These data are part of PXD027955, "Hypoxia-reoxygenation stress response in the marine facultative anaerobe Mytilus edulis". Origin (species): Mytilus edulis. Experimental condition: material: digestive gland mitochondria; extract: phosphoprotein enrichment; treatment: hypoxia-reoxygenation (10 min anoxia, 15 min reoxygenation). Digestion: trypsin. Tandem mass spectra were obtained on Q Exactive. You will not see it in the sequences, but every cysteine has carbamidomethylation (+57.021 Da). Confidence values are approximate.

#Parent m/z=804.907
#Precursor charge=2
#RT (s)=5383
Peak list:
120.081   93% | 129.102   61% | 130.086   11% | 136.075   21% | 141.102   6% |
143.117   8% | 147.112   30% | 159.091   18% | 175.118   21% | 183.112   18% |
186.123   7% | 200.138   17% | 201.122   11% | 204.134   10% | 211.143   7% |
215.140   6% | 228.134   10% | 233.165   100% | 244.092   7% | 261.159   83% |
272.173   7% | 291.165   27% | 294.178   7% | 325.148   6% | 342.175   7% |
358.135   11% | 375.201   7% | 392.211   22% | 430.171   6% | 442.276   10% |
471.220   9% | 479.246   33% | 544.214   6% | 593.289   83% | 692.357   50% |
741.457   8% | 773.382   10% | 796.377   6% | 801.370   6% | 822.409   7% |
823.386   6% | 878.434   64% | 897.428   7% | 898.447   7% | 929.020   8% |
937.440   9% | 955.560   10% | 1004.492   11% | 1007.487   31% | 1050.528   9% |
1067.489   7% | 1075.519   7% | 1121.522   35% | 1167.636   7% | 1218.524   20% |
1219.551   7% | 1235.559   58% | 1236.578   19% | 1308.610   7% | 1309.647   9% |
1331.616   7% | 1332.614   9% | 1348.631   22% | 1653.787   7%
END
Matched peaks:
| m/z | ion |
|---|---|
| 120.081 | immonium F |
| 129.102 | y1-H2O |
| 130.086 | y1-NH3 |
| 147.112 | y1 |
| 159.091 | immonium W |
| 186.123 | y2-H2O |
| 200.138 | internal IN-CO |
| 204.134 | y2 |
| 228.134 | internal IN |
| 233.165 | a2 |
| 244.092 | internal NE |
| 261.159 | b2 |
| 291.165 | y3 |
| 342.175 | internal INN |
| 358.135 | internal NNE |
| 375.201 | internal FIN |
| 392.211 | y4 |
| 430.171 | internal NEW |
| 471.220 | internal INNE |
| 479.246 | y5 |
| 544.214 | internal NNEW |
| 593.289 | y6 |
| 692.357 | y7 |
| 878.434 | y8 |
| 1007.487 | y9 |
| 1121.522 | y10 |
| 1218.524 | y11-NH3 |
| 1235.559 | y11 |
| 1331.616 | y12-NH3 |
| 1332.614 | y12-NH3+i |
| 1348.631 | y12 |
Leading candidate: LFINNEWVNSTSGK
Confidence: 0.99
Modified residues: none
Formula: C72H109N19O23
Theoretical neutral mass: 1607.7944 Da
Intensity explained: 76%
Source protein: Omega-crystallin (MEDL_55966, A0A8S3UK90)
Position in protein: 46-59
Protein's organism: Mytilus edulis
Residues the ladder does not order: L1-F2